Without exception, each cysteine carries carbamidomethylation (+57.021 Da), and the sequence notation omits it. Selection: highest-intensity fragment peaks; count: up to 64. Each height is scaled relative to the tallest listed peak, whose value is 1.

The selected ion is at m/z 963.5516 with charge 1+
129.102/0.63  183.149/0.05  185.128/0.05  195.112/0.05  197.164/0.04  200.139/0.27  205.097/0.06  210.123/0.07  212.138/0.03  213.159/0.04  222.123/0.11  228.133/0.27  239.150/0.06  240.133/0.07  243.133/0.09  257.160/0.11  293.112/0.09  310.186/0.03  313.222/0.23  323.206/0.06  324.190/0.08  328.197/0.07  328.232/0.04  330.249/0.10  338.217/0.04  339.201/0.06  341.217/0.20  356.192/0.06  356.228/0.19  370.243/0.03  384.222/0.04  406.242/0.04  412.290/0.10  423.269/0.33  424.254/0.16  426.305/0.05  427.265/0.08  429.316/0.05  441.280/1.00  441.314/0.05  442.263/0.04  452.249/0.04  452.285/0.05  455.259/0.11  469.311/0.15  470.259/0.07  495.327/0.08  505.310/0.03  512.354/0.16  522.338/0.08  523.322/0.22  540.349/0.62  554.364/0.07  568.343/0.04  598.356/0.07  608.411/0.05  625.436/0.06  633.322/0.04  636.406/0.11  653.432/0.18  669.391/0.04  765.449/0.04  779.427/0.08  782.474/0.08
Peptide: LAKQVIEY
Estimated probability: 0.99
Molecular formula: C45H74N10O13
Calculated mass: 962.5437 Da
Error: +0.7 ppm
Bonds covered: 6 of 7
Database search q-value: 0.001
Source protein: 26S proteasome non-ATPase regulatory subunit 8 (PSMD8, P48556)
Position in protein: 335-342
Observed mass: 962.544 Da
Stretches of unproven order: L1-A2
Peak identities:
129.102/0.63[n/a]  183.149/0.05[n/a]  185.128/0.05[b2]  195.112/0.05[n/a]  197.164/0.04[n/a]  200.139/0.27[int. AK]  205.097/0.06[n/a]  210.123/0.07[n/a]  212.138/0.03[n/a]  213.159/0.04[int. VI]  222.123/0.11[n/a]  228.133/0.27[int. QV]  239.150/0.06[n/a]  240.133/0.07[n/a]  243.133/0.09[int. IE]  257.160/0.11[int. KQ]  293.112/0.09[y2-H2O]  310.186/0.03[n/a]  313.222/0.23[b3]  323.206/0.06[n/a]  324.190/0.08[n/a]  328.197/0.07[int. AKQ]  328.232/0.04[n/a]  330.249/0.10[n/a]  338.217/0.04[n/a]  339.201/0.06[n/a]  341.217/0.20[int. QVI]  356.192/0.06[n/a]  356.228/0.19[int. KQV]  370.243/0.03[n/a]  384.222/0.04[n/a]  406.242/0.04[n/a]  412.290/0.10[n/a]  423.269/0.33[b4-H2O]  424.254/0.16[b4-NH3]  426.305/0.05[n/a]  427.265/0.08[int. AKQV]  429.316/0.05[n/a]  441.280/1.00[b4]  441.314/0.05[n/a]  442.263/0.04[n/a]  452.249/0.04[n/a]  452.285/0.05[n/a]  455.259/0.11[n/a]  469.311/0.15[int. KQVI]  470.259/0.07[int. QVIE]  495.327/0.08[n/a]  505.310/0.03[n/a]  512.354/0.16[a5]  522.338/0.08[b5-H2O]  523.322/0.22[b5-NH3]  540.349/0.62[b5]  554.364/0.07[n/a]  568.343/0.04[n/a]  598.356/0.07[n/a]  608.411/0.05[n/a]  625.436/0.06[a6]  633.322/0.04[y5-H2O]  636.406/0.11[b6-NH3]  653.432/0.18[b6]  669.391/0.04[n/a]  765.449/0.04[b7-NH3]  779.427/0.08[y6]  782.474/0.08[b7]

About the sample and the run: The sample: organism: Homo sapiens infected with Mycobacterium bovis BCG; strain: THP-1; material: macrophage-like cells (PMA-differentiated); treatment: infection with BCG-GFP; extract: HLA class I-bound peptides (W6/32 immunoprecipitation); fraction: pooled even HPLC fractions. These peptides were analyzed without prior protease digestion. Tandem mass spectra were obtained on Orbitrap Fusion Lumos.